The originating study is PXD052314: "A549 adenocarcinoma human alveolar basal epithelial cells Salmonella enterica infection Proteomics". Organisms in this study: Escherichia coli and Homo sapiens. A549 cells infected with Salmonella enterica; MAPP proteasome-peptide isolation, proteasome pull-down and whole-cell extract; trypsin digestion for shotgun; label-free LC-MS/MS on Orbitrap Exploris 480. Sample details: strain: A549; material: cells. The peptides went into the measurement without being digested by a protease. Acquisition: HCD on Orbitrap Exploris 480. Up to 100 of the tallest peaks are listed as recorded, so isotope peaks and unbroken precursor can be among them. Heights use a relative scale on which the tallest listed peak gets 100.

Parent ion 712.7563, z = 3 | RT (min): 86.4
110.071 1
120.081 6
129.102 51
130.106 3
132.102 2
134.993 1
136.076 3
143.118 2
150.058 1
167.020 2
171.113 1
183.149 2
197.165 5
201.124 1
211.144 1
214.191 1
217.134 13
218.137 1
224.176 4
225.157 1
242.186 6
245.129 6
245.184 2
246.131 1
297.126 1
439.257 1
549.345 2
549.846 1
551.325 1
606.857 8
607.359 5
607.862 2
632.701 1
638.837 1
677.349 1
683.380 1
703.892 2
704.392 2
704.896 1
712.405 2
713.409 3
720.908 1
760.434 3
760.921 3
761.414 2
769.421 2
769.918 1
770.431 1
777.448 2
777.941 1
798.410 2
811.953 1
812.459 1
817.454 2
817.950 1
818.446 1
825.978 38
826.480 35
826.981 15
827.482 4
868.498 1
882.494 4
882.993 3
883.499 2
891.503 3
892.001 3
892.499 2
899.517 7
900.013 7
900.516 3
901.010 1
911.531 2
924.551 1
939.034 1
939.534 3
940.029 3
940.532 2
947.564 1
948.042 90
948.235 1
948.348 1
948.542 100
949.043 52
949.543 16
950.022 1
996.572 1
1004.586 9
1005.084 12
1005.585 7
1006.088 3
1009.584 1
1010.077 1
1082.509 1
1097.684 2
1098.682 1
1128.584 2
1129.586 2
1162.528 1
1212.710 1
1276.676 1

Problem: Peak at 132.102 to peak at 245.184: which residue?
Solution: Gap: 113.082 | Match: leucine or isoleucine (L/I) | Residue mass: 113.084

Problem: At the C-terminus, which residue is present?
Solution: Leucine or isoleucine (L/I).

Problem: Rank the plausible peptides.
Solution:
#1 KLPFPIIDDRNRELAILL (confident, 99%)

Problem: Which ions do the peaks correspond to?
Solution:
immonium F 120.081
y(1) 132.102
internal LP-CO 183.149
internal LP 211.144
a(2) 214.191
internal PF-CO 217.134
internal PF-CO iso1 218.137
b(2)-H2O 224.176
b(2)-NH3 225.157
b(2) 242.186
internal PF 245.129
y(2) 245.184
internal PF iso1 246.131
internal PIID 439.257
y(9)++ 549.345
y(9)++ iso1 549.846
y(10)++ 606.857
y(10)++ iso1 607.359
y(10)++ iso2 607.862
internal PFPIID 683.380
y(12)++ 720.908
y(13)++ 777.448
y(14)-NH3++ 817.454
y(14)-NH3++ iso1 817.950
y(14)-NH3++ iso2 818.446
y(14)++ 825.978
y(14)++ iso1 826.480
y(14)++ iso2 826.981
y(14)++ iso3 827.482
y(15)++ 899.517
y(15)++ iso1 900.013
y(15)++ iso2 900.516
y(15)++ iso3 901.010
b(8) 924.551
y(16)-H2O++ 939.034
y(16)-NH3++ 939.534
y(16)-NH3++ iso1 940.029
y(16)-NH3++ iso2 940.532
y(16)++ 948.042
y(16)++ iso1 948.542
y(16)++ iso2 949.043
y(16)++ iso3 949.543
y(17)++ 1004.586
y(17)++ iso1 1005.084
y(17)++ iso2 1005.585
y(17)++ iso3 1006.088
y(9) 1097.684
y(9) iso1 1098.682
y(10) 1212.710